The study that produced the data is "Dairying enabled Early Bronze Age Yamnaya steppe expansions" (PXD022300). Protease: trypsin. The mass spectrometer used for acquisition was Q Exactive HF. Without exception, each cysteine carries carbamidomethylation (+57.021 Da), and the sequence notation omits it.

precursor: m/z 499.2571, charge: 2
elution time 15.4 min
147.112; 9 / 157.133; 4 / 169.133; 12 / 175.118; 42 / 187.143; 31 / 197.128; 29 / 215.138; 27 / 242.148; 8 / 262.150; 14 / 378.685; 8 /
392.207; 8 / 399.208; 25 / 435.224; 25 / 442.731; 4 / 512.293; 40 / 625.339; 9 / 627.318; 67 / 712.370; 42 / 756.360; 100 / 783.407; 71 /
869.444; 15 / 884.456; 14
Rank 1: GAIEDIHSR (high, 99%)
Modifications: none | Elemental formula: C41H68N14O15 | Error: +0.8 ppm | Share of listed intensity explained: 57% | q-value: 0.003 | Precursor neutral mass: 996.500 Da
Ion assignments:
- y1, 175.118
- y2, 262.150
- y3, 399.208
- y4, 512.293
- y5, 627.318
- y6, 756.360
- y6²⁺, 378.685
- y7, 869.444
- y7²⁺, 435.224
- b3, 242.148